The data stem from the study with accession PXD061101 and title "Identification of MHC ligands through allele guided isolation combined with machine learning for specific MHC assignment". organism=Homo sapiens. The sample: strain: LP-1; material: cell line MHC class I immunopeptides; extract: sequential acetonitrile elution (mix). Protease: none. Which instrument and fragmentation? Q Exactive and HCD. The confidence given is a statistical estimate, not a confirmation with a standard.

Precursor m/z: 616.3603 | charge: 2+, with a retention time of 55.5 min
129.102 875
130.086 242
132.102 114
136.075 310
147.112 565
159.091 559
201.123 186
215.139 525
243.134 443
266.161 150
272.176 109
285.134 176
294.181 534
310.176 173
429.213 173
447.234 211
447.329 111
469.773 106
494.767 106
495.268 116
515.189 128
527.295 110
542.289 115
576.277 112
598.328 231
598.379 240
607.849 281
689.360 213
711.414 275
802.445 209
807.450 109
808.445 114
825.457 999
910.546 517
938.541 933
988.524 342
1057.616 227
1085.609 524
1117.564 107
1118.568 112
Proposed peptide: RLQEALNLFK, probability 0.99
Elemental formula: C56H94N16O15
Calculated mass: 1230.7085 Da
Precursor mass error: -2.0 ppm
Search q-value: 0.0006
Protein match: Guanine nucleotide-binding protein G(s) subunit alpha isoforms short (GNAS, P63092)
Location: 265-274
Taxon: Homo sapiens
Precursor neutral mass: 1230.706 Da
Marked peaks:
129.10: y(1)-18
130.09: y(1)-17
147.11: y(1)
294.18: y(2)
469.77: b(8)(2+)
527.30: b(4)
598.33: b(5)
607.85: p-17(2+)
711.41: b(6)
807.45: b(7)-18
825.46: b(7)
910.55: a(8)
938.54: b(8)
1057.62: a(9)
1085.61: b(9)